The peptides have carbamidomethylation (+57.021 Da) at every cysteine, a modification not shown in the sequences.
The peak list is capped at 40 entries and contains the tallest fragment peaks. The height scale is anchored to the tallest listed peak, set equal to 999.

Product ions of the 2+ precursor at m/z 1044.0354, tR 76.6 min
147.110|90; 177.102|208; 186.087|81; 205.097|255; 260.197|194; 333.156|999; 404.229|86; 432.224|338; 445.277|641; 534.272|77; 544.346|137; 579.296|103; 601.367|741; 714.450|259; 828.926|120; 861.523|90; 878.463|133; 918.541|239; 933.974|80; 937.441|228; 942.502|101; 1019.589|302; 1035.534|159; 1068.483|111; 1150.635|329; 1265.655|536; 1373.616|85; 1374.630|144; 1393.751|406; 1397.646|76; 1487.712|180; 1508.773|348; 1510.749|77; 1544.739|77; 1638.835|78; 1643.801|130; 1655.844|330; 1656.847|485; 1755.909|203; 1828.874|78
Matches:
1. GFQVFDKDMTGFIGVGQLK | 99%
Elemental formula: C96H147N23O27S
Calculated monoisotopic mass: 2086.0557 Da
Intensity explained: 82%
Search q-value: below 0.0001
Neutral mass: 2086.056 Da
Residues whose order the peaks leave open: G1-F2, G16-Q17
Ion assignments: {"147.11": "y1", "177.10": "a2", "186.09": "int(GQ)", "205.10": "b2", "260.20": "y2", "333.16": "b3", "404.23": "a4", "432.22": "b4", "445.28": "y4", "544.35": "y5", "579.30": "b5", "601.37": "y6", "714.45": "y7", "861.52": "y8", "918.54": "y9", "937.44": "b8", "1019.59": "y10", "1068.48": "b9", "1150.64": "y11", "1265.66": "y12", "1373.62": "b12", "1393.75": "y13", "1508.77": "y14", "1655.84": "y15", "1656.85": "y15 iso1"}

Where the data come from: The sample comes from Sordaria macrospora. Sample conditions: strain: R19027 (wild type); genotype: wild type; genome: PRJNA391581; material: mycelium; time: 7 days; medium: BMM liquid medium; method: trypsin digestion, pH 8. The sample was digested using trypsin.